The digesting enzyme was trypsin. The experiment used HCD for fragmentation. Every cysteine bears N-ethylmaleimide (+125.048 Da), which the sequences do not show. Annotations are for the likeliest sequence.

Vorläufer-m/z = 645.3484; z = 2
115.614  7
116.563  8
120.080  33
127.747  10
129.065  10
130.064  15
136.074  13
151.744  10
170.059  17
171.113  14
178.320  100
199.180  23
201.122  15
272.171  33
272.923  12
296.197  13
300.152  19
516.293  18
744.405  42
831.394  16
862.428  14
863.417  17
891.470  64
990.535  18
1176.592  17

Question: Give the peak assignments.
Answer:
  272.171 y2
  516.293 y4
  744.405 y6
  891.470 y7
  990.535 y8
  1176.592 y10
  171.113 b2
  300.152 b3
  120.080 imm(F)

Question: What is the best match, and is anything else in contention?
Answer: IGEVFVEMIPR (confidence 0.99)

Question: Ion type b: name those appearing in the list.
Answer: b2 and b3.

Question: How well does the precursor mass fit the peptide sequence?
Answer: The m/z calculates to 645.3497, so the error is -2.1 ppm.

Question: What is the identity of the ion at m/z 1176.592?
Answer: What appears at m/z 1176.592 is y10, namely the last 10 residues (GEVFVEMIPR), charge 1+.